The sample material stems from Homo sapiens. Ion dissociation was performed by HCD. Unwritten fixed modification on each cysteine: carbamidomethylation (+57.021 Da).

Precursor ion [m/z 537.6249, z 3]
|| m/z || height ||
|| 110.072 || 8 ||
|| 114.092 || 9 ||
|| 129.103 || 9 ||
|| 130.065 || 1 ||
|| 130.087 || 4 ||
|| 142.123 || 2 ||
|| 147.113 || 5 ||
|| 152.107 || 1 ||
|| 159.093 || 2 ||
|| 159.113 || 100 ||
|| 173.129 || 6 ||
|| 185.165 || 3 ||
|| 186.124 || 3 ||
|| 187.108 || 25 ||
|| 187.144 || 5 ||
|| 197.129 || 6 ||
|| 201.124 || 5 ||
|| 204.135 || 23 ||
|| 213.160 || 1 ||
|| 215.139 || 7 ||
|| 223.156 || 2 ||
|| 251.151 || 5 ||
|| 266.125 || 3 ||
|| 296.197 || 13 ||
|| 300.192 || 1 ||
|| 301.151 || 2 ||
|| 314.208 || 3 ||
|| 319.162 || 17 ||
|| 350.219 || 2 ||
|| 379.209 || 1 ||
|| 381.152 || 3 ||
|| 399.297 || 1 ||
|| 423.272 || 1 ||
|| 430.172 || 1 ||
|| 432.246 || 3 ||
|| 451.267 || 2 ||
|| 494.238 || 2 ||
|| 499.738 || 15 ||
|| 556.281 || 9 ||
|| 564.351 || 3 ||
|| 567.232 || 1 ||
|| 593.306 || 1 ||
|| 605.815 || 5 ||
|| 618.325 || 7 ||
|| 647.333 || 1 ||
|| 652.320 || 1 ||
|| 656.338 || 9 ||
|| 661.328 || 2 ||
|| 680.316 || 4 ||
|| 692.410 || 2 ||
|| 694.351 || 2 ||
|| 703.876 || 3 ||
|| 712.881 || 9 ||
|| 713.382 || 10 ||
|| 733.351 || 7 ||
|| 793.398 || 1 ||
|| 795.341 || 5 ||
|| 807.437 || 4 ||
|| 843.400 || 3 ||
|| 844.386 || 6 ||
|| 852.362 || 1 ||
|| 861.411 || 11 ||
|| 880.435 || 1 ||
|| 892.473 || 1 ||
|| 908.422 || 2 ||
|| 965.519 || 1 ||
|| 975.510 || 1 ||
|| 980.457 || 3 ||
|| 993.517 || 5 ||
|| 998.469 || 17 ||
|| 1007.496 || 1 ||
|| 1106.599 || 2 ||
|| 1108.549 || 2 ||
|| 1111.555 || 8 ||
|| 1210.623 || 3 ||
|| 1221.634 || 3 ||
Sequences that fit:
1) SVLTVLHQDWLN(deam)GK	very strong
Modifications: deamidation on N12
Chemical formula: C73H115N19O22
Calculated monoisotopic mass: 1609.8464 Da
Precursor error: +4.0 ppm
Bonds covered: 12 of 13
Residues whose order the peaks leave open: S1-V2
Peak annotations: 147.113 (y1), 204.135 (y2), 319.162 (y3), 432.246 (y4), 618.325 (y5), 733.351 (y6), 861.411 (y7), 998.469 (y8), 499.738 (y8^2), 1111.555 (y9), 556.281 (y9^2), 1210.623 (y10), 605.815 (y10^2), 656.338 (y11^2), 712.881 (y12^2), 187.108 (b2), 300.192 (b3), 129.103 (y1-H2O), 130.087 (y1-NH3), 186.124 (y2-H2O), 301.151 (y5-NH3^2), 843.400 (y7-H2O), 844.386 (y7-NH3), 980.457 (y8-H2O), 647.333 (y11-H2O^2), 703.876 (y12-H2O^2), 159.113 (a2), 173.129 (internal TV-CO), 185.165 (internal VL-CO), 187.144 (internal LT-CO), 197.129 (internal LT-H2O), 201.124 (internal TV), 213.160 (internal VL), 215.139 (internal LT), 223.156 (internal LH-CO), 251.151 (internal LH), 266.125 (internal HQ), 296.197 (internal VLT-H2O), 314.208 (internal VLT), 350.219 (internal VLH), 379.209 (internal LHQ), 381.152 (internal HQD), 430.172 (internal QDW), 451.267 (internal TVLH), 494.238 (internal LHQD), 567.232 (internal HQDW), 110.072 (imm(H)), 159.093 (imm(W)), 713.382 (y12^2 M+1)